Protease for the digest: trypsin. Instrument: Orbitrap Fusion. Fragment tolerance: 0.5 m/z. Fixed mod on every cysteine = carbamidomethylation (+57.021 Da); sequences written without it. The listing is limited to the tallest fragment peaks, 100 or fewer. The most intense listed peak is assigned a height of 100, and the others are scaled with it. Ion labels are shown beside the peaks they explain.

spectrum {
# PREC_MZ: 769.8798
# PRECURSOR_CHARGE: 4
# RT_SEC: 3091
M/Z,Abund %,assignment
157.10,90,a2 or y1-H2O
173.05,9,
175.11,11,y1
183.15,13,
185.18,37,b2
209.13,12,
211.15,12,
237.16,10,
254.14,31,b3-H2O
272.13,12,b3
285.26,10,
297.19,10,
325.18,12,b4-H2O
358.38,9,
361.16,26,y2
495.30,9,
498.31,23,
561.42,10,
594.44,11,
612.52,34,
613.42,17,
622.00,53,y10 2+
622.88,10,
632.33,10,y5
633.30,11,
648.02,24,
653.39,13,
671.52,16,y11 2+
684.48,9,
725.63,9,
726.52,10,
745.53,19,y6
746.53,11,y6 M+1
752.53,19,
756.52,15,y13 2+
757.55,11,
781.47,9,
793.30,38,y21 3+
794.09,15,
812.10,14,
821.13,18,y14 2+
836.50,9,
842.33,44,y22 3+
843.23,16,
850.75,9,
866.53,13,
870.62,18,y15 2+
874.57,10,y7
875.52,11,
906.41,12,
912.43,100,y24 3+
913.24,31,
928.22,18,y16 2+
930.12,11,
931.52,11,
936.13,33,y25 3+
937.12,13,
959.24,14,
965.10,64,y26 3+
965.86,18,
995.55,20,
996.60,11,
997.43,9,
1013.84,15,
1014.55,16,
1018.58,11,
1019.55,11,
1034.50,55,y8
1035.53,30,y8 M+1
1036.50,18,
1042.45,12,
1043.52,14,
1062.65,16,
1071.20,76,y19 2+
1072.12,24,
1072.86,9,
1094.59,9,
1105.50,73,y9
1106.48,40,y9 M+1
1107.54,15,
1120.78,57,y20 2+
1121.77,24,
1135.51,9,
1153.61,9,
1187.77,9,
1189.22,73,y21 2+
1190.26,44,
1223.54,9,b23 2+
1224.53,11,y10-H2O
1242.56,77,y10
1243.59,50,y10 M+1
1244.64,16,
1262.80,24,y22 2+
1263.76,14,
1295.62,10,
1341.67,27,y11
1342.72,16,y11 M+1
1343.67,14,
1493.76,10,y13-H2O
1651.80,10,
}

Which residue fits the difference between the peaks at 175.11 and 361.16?
The spacing comes out at 186.05. That corresponds to tryptophan (W), residue mass 186.08.

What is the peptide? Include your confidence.
* ALSAPIFHVNGDDVEAVVHACELAAEWR - confident, 99%